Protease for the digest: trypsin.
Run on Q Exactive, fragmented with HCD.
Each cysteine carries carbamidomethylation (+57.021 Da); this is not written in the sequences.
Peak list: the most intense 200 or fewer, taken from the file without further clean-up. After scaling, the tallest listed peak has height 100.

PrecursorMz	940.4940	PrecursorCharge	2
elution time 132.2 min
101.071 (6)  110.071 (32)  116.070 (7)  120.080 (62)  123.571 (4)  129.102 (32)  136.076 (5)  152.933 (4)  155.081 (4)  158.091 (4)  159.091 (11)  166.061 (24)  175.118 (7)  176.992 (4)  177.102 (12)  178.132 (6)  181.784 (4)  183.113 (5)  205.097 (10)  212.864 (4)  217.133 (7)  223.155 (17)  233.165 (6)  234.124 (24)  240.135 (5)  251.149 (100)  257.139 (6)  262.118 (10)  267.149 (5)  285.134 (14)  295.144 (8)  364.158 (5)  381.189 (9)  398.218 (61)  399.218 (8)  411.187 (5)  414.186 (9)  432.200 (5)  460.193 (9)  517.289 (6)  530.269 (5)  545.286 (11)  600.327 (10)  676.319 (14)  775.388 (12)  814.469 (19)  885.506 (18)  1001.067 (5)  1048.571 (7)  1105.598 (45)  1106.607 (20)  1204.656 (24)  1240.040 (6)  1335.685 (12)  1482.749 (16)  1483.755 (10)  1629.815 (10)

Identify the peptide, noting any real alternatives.
LHFFMVGYAPLTSIGAR - confident

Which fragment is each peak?
y1 175.118, y8 814.469, y9 885.506, y10 1048.571, y11 1105.598, y12 1204.656, y13 1335.685, y14 1482.749, y15 1629.815, b2 251.149, b3 398.218, b4 545.286, b5 676.319, b6 775.388, y1-NH3 158.091, a2 223.155, a4 517.289, internal HF-CO 257.139, internal HF 285.134, internal PLTS 399.218, internal HFF 432.200, H immonium 110.071, F immonium 120.080, Y immonium 136.076, y11 isotope 1106.607, y14 isotope 1483.755

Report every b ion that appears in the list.
b2, b3, b4, b5 and b6.

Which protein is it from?
Tubulin beta chain (Q9HGV8), residues 247 to 263.

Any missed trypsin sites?
It has none.

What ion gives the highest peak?
What appears at m/z 251.149 is b2, namely the first 2 residues (LH), charge 1+.